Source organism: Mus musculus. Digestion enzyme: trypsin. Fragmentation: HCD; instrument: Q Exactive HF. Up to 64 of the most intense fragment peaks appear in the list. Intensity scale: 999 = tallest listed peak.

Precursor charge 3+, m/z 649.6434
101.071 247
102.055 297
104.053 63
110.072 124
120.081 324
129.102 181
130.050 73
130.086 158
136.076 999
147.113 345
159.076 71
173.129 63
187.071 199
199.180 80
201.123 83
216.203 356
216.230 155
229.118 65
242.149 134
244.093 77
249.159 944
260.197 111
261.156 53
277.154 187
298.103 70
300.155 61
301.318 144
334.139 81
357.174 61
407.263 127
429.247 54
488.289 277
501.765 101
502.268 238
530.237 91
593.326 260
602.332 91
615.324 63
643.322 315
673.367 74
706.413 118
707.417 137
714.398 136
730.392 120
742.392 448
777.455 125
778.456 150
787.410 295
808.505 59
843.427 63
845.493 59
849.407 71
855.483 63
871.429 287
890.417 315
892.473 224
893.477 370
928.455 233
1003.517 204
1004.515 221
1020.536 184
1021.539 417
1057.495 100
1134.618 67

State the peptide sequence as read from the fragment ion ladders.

A precursor at m/z 649.6434 with charge 3+ means a neutral mass of 1945.908 Da.

In the y series, reading runs from the C-terminus and begins at water plus a proton (19.018):
y1 147.113: +128.095 = K
y ion 488.289: +341.176 = a gap, not read here
y ion 602.332: +114.043 = N
y ion 673.367: +71.035 = A
y ion 730.392: +57.025 = G
y ion 787.410: +57.018 = G
y ion 890.417: +103.007 = C
Last y ion to MH+: 1056.50 = a gap, not read here

With a proton (1.007) as the starting point, the b ladder from the N-terminus reads:
b ion 530.237: +529.230 = a gap, not read here
b ion 643.322: +113.085 = L/I
b ion 742.392: +99.070 = V
b ion 871.429: +129.037 = E
b ion 928.455: +57.026 = G
b ion 1057.495: +129.040 = E

Together the steps give (529.230 Da)LVEGECGGAN(341.176 Da)K, with each open stretch written as its mass. Leu and Ile weigh the same, so both are written L.

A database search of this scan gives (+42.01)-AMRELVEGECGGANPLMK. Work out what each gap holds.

529.230: (+42.01)-AMRE, 529.232 by calculation
341.176: PLM, 341.177 by calculation
Total: 1945.906 Da calculated, 1945.908 Da from the precursor.

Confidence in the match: confident
Fragment annotation: 102.055 is Imm-E, 104.053 is Imm-M, 129.102 is y(1)-H2O+, 130.086 is y(1)-NH3+, 147.113 is y(1)+, 488.289 is y(4)+, 530.237 is b(4)+, 602.332 is y(5)+, 615.324 is a(5)+, 643.322 is b(5)+, 673.367 is y(6)+, 714.398 is a(6)+, 730.392 is y(7)+, 742.392 is b(6)+, 787.410 is y(8)+, 871.429 is b(7)+, 890.417 is y(9)+, 928.455 is b(8)+, 1057.495 is b(9)+
Probable co-eluting peptide: YLQDALGEFIK (2+, m/z 648.85): 260.197 is y(2)+, 277.154 is b(2)+, 407.263 is y(3)+, 593.326 is y(5)+, 706.413 is y(6)+, 892.473 is y(8)+, 1020.536 is y(9)+